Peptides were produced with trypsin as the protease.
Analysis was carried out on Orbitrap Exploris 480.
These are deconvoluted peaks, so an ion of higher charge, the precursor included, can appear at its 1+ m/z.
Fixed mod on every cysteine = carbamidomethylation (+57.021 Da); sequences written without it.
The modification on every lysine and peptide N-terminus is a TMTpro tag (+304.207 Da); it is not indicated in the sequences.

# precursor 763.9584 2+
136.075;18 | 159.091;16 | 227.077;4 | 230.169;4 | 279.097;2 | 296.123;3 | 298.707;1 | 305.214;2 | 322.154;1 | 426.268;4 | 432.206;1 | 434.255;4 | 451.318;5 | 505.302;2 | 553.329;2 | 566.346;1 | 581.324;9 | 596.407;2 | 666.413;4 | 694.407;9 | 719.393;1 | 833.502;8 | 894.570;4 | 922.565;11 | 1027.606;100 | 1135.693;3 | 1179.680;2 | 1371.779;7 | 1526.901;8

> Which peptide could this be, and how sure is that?
EFIPAVDK - confident, 98%

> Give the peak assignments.
694.407 b3, 581.324 b2, 833.502 y5, 1526.901 prec, 451.318 y1, 434.255 b1, 666.413 a3, 305.214 cleaved tag, 553.329 a2, 566.346 y2

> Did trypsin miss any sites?
Missed cleavages: none.